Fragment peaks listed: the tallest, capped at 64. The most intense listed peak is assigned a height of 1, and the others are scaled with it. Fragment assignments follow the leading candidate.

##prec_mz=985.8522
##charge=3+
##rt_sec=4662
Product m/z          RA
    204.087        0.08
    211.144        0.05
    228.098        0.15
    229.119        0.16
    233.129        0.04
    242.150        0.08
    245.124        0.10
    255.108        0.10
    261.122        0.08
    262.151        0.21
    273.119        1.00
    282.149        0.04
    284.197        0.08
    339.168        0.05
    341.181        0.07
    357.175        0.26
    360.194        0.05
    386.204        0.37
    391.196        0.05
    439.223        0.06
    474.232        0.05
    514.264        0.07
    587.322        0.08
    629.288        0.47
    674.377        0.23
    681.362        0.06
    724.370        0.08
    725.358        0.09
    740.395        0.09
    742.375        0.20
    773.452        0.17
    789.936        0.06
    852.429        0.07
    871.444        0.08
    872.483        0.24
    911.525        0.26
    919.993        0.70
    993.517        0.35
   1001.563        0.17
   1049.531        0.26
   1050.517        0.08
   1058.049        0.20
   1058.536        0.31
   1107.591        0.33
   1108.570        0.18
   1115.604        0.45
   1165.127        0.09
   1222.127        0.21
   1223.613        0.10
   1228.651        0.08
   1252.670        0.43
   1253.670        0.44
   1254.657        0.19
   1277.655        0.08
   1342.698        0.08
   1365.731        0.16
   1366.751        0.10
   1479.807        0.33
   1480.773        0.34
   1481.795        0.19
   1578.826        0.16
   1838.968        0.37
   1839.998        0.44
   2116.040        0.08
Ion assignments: [(262.151, "y2 +SR"), (391.196, "y3 +E"), (674.377, "y6 +GII"), (773.452, "y7 +V"), (1001.563, "y9 +EV"), (1115.604, "y10 +N"), (1252.670, "y11 +H"), (1365.731, "y12 +L"), (1479.807, "y13 +N"), (740.395, "y13^2+"), (789.936, "y14^2+ +V"), (1838.968, "y16 +PY"), (919.993, "y16^2+"), (993.517, "y17^2+ +F"), (1058.049, "y18^2+ +E"), (1107.591, "y19^2+ +V"), (273.119, "b2 +(cam)-SQ"), (386.204, "b3 +L"), (514.264, "b4 +Q"), (629.288, "b5 +D"), (742.375, "b6 +L"), (1049.531, "y18-NH3^2+"), (255.108, "b2-H2O"), (724.370, "b6-H2O"), (725.358, "b6-NH3"), (245.124, "a2"), (229.119, "internal DL"), (233.129, "internal PY-CO"), (242.150, "internal QL"), (261.122, "internal PY"), (284.197, "internal GII"), (357.175, "internal LQD"), (360.194, "internal PYV"), (474.232, "internal PYVN"), (587.322, "internal PYVNL"), (1253.670, "y11 isotope")]
First choice: (cam)-SQLQDLVEFPYVNLHNEVVGIIESR (confidence 75%)
Precursor neutral mass: 2954.535 Da

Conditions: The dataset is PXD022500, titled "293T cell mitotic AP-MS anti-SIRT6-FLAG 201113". The origin of the sample is Homo sapiens. Experimental condition: strain: HEK293T; material: cells; treatment: paclitaxel (mitotic arrest); time: mitosis; medium: DMEM with 10% fetal bovine serum; extract: anti-FLAG immunoprecipitation, in-gel digest. The digesting enzyme was trypsin. The instrument was Q Exactive HF, and the fragmentation method was HCD.